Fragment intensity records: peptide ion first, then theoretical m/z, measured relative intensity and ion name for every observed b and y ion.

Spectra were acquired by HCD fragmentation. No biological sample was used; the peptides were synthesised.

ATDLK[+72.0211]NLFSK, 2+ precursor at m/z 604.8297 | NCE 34
808.456;100 <y6>, 147.113;94 <y1>, 608.340;71 <y5>, 234.145;70 <y2>, 1036.567;68 <y8>,
381.213;51 <y3>, 173.092;49 <b2>, 288.119;44 <b3>, 921.540;42 <y7>, 494.297;24 <y4>,
461.274;12 <y7++>, 401.203;11 <b4>

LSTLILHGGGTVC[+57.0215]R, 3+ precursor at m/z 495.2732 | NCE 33
706.330;100 <y7>, 843.389;72 <y8>, 422.198;69 <y8++>, 956.473;39 <y9>, 478.740;22 <y9++>,
201.123;17 <b2>, 649.309;17 <y6>, 685.864;17 <y13++>, 302.171;15 <b3>, 591.824;14 <y11++>,
535.282;13 <y10++>, 642.348;13 <y12++>, 415.255;9 <b4>, 1069.557;8 <y10>, 175.119;8 <y1>,
335.150;3 <y2>, 592.287;3 <y5>, 434.218;3 <y3>, 528.339;2 <b5>, 1182.641;1 <y11>

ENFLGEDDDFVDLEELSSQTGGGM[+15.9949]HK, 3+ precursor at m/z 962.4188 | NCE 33
244.093;100 <b2>, 391.161;45 <b3>, 1005.442;35 <y10>, 1247.568;22 <y12>, 703.319;22 <y7>,
602.271;20 <y6>, 1604.722;18 <y15>, 1118.526;18 <y11>, 918.410;17 <y9>, 1376.611;14 <y13>,
1489.695;11 <y14>, 1191.505;10 <y22++>, 1378.603;8 <y25++>, 503.225;7 <y10++>, 284.172;7 <y2>,
147.113;7 <y1>, 831.378;7 <y8>, 802.865;6 <y15++>

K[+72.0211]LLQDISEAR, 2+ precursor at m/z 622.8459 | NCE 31
931.484;100 <y8>, 818.400;49 <y7>, 314.207;48 <b2>, 690.342;30 <y6>, 427.292;27 <b3>,
575.315;20 <y5>, 462.231;18 <y4>, 1044.568;17 <y9>, 175.119;15 <y1>, 246.156;14 <y2>,
375.199;7 <y3>, 670.377;4 <b5>, 555.350;3 <b4>, 466.246;2 <y8++>, 409.704;1 <y7++>,
783.461;1 <b6>, 392.234;1 <b6++>, 999.536;1 <b8>

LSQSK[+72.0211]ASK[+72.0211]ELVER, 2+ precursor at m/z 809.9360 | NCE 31
1003.542;100 <y8>, 932.505;62 <y7>, 1290.690;55 <y10>, 1203.658;29 <y9>, 175.119;27 <y1>,
304.162;23 <y2>, 645.357;22 <y5>, 845.473;22 <y6>, 403.230;21 <y3>, 516.314;16 <y4>,
416.214;14 <b4>, 329.182;8 <b3>, 709.878;7 <y11++>, 201.123;7 <b2>, 616.330;5 <b5>,
687.367;4 <b6>, 1418.749;3 <y11>, 602.333;3 <y9++>, 1505.781;3 <y12>, 423.240;3 <y6++>,
1103.558;2 <b9>, 774.399;1 <b7>, 645.849;1 <y10++>, 974.515;1 <b8>, 466.756;1 <y7++>

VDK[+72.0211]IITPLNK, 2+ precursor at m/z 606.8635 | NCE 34
471.293;100 <y4>, 415.219;77 <b3>, 685.424;66 <y6>, 798.508;47 <y7>, 572.340;46 <y5>,
261.156;32 <y2>, 147.113;22 <y1>, 215.103;11 <b2>, 998.624;11 <y8>, 528.303;10 <b4>,
1113.651;9 <y9>, 374.240;6 <y3>, 499.816;5 <y8++>, 641.387;3 <b5>

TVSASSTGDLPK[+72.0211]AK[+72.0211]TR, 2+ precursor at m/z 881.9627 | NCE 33
844.489;100 <y6>, 1129.621;47 <y9>, 957.573;40 <y7>, 1317.701;35 <y11>, 1230.669;32 <y10>,
1404.733;31 <y12>, 201.123;25 <b2>, 1562.802;21 <y14>, 175.119;18 <y1>, 1072.600;13 <y8>,
288.155;11 <b3>, 476.283;9 <y3>, 547.320;8 <y4>, 1475.770;7 <y13>, 276.167;7 <y2>,
359.193;4 <b4>, 747.436;3 <y5>, 446.225;3 <b5>

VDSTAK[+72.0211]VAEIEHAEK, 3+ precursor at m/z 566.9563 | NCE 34
926.458;100 <y8>, 1025.526;64 <y9>, 215.103;36 <b2>, 484.251;30 <y4>, 855.421;29 <y7>,
726.378;26 <y6>, 1225.642;19 <y10>, 613.294;18 <y5>, 347.193;14 <y3>, 147.113;10 <y1>,
1296.679;8 <y11>, 648.843;6 <y11++>, 276.155;5 <y2>, 674.336;5 <b6>, 463.733;4 <y8++>,
302.135;3 <b3>, 699.367;3 <y12++>, 613.325;3 <y10++>, 800.397;3 <y14++>, 742.883;3 <y13++>,
474.219;3 <b5>, 513.267;2 <y9++>, 773.404;2 <b7>, 337.671;2 <b6++>, 428.214;1 <y7++>,
403.182;1 <b4>, 363.693;1 <y6++>, 1397.727;1 <y12>, 242.629;1 <y4++>

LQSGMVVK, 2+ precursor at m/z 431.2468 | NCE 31
620.344;100 <y6>, 748.402;51 <y7>, 147.113;37 <y1>, 246.181;27 <y2>, 242.150;27 <b2>,
533.312;14 <y5>, 345.250;10 <y3>, 329.182;8 <b3>, 386.203;2 <b4>, 374.705;2 <y7++>,
616.312;2 <b6>, 476.290;2 <y4>, 267.159;1 <y5++>

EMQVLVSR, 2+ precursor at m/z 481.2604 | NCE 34
474.303;100 <y4>, 573.372;66 <y5>, 701.430;54 <y6>, 361.219;43 <y3>, 175.119;34 <y1>,
262.151;33 <y2>, 389.149;8 <b3>, 261.090;5 <b2>, 832.471;2 <y7>, 237.655;2 <y4++>

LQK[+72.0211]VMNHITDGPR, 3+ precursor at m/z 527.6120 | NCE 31
329.193;100 <y3>, 670.343;64 <y11++>, 545.268;59 <y5>, 242.150;44 <b2>, 658.352;31 <y6>,
570.285;27 <y10++>, 442.266;22 <b3>, 520.751;21 <y9++>, 1040.494;20 <y9>, 175.119;17 <y1>,
165.100;16 <y3++>, 795.411;15 <y7>, 909.454;15 <y8>, 734.372;13 <y12++>, 455.230;12 <y8++>,
398.209;10 <y7++>, 444.220;8 <y4>, 462.242;6 <b7++>, 1139.563;6 <y10>, 272.172;5 <y2>,
655.332;5 <b11++>, 329.680;3 <y6++>, 541.334;2 <b4>, 569.308;2 <b9++>, 923.477;1 <b7>,
1036.561;1 <b8>

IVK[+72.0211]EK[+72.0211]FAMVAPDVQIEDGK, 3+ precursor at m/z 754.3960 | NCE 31
1000.495;100 <y9>, 500.751;47 <y9++>, 960.540;40 <b7>, 445.255;35 <b6++>, 1071.532;27 <y10>,
788.415;24 <y7>, 742.435;19 <b5>, 147.113;18 <y1>, 204.134;16 <y2>, 536.269;16 <y10++>,
889.503;16 <b6>, 907.492;15 <b15++>, 1091.581;15 <b8>, 737.387;14 <b12++>, 561.288;13 <y5>,
480.774;13 <b7++>, 689.346;13 <y6>, 448.204;9 <y4>, 413.276;9 <b3>, 371.721;9 <b5++>,
319.161;8 <y3>, 542.318;6 <b4>, 631.347;5 <b10++>, 1301.641;5 <y12>, 213.160;4 <b2>,
760.377;4 <y14++>, 1170.600;4 <y11>, 1029.527;3 <b17++>, 1190.649;3 <b9>, 595.828;1 <b9++>

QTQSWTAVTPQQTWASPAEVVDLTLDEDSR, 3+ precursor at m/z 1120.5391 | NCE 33
1558.760;100 <y14>, 175.119;77 <y1>, 262.151;49 <y2>, 1063.490;46 <y9>, 948.463;45 <y8>,
835.379;41 <y7>, 1162.559;40 <y10>, 1645.792;30 <y15>, 506.221;27 <y4>, 1716.829;26 <y16>,
1261.627;25 <y11>, 230.114;15 <b2>, 1390.670;15 <y12>, 621.247;14 <y5>, 734.332;14 <y6>,
377.178;10 <y3>, 445.204;9 <b4>

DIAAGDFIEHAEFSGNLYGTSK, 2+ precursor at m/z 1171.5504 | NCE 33
229.118;100 <b2>, 392.214;96 <y4>, 555.277;91 <y5>, 300.155;90 <b3>, 926.458;88 <y9>,
1202.569;55 <y11>, 1273.606;54 <y12>, 1539.707;51 <y14>, 234.145;50 <y2>, 1073.526;50 <y10>,
1410.665;49 <y13>, 1069.495;46 <b10>, 335.193;44 <y3>, 1140.532;42 <b11>, 690.309;42 <b7>,
1269.575;41 <b12>, 1674.740;29 <b16>, 986.458;26 <y18++>, 147.113;24 <y1>, 1057.495;24 <y20++>,
770.357;24 <y14++>, 543.241;23 <b6>, 668.361;23 <y6>, 371.193;21 <b4>, 900.434;19 <y16++>,
803.393;17 <b8>, 1652.792;17 <y15>, 1021.976;16 <y19++>, 705.836;16 <y13++>, 1416.643;15 <b13>,
932.436;12 <b9>, 1787.823;12 <b17>, 839.426;12 <y8>, 782.404;11 <y7>